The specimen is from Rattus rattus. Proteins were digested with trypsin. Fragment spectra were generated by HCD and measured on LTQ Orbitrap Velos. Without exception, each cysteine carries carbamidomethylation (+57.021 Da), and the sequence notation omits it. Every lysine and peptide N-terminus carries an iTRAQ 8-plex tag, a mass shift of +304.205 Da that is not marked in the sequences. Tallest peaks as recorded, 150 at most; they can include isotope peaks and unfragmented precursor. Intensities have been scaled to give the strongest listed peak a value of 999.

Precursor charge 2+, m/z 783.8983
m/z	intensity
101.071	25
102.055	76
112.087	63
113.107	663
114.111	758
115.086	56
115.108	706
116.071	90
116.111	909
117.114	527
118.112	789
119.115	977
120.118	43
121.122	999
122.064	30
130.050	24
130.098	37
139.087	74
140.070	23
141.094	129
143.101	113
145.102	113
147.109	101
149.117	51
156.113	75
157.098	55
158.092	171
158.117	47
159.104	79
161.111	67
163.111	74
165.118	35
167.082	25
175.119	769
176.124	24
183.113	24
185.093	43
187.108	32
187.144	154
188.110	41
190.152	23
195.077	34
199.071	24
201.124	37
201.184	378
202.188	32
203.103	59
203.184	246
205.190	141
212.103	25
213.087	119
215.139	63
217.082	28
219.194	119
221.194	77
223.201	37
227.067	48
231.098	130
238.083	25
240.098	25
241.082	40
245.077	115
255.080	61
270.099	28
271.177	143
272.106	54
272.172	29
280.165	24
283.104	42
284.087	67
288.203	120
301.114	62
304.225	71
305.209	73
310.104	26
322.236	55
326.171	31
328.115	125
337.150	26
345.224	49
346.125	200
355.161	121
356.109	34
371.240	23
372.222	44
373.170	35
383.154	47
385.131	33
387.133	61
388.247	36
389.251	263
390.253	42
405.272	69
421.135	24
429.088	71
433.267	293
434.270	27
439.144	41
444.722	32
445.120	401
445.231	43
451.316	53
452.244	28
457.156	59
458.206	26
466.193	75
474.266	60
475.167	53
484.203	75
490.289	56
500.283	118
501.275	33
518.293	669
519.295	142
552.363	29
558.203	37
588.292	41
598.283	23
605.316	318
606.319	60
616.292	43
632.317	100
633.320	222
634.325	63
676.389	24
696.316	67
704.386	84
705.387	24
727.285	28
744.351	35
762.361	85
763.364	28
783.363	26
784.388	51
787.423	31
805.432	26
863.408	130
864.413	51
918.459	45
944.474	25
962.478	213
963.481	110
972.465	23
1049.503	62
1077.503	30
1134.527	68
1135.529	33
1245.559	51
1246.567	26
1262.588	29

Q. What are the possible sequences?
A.
  QGDVTEDETIR (confidence 99%)

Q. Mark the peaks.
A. 175.119 -> y1, 288.203 -> y2, 389.251 -> y3, 518.293 -> y4, 633.320 -> y5, 762.361 -> y6, 863.408 -> y7, 962.478 -> y8, 1077.503 -> y9, 1134.527 -> y10, 433.267 -> b1, 490.289 -> b2, 605.316 -> b3, 704.386 -> b4, 805.432 -> b5, 1049.503 -> b7, 158.092 -> y1-NH3, 271.177 -> y2-NH3, 371.240 -> y3-H2O, 372.222 -> y3-NH3, 500.283 -> y4-H2O, 616.292 -> y5-NH3, 744.351 -> y6-H2O, 373.170 -> y6-NH3 2+, 944.474 -> y8-H2O, 588.292 -> b3-NH3, 787.423 -> b5-H2O, 405.272 -> a1, 676.389 -> a4, 183.113 -> int VT-H2O, 187.144 -> int TI-CO, 201.124 -> int VT, 203.103 -> int TE-CO, 213.087 -> int TE-H2O, 215.139 -> int TI, 217.082 -> int ED-CO, 227.067 -> int ED-H2O, 231.098 -> int TE, 245.077 -> int ED, 328.115 -> int TED-H2O, 346.125 -> int TED, 475.167 -> int TEDE, 101.071 -> Imm-Q, 102.055 -> Imm-E, 112.087 -> Imm-R-NH3, 305.209 -> tag ion, 113.107 -> reporter, 114.111 -> reporter, 115.108 -> reporter, 116.111 -> reporter, 117.114 -> reporter, 118.112 -> reporter, 119.115 -> reporter, 120.118 -> reporter, 121.122 -> reporter, 176.124 -> y1 isotope, 390.253 -> y3 isotope, 434.270 -> b1 isotope, 519.295 -> y4 isotope, 606.319 -> b3 isotope, 634.325 -> y5 isotope, 705.387 -> b4 isotope, 763.364 -> y6 isotope, 864.413 -> y7 isotope, 963.481 -> y8 isotope, 1135.529 -> y10 isotope

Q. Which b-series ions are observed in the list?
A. b1, b2, b3, b4, b5 and b7.

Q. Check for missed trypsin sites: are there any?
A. Zero.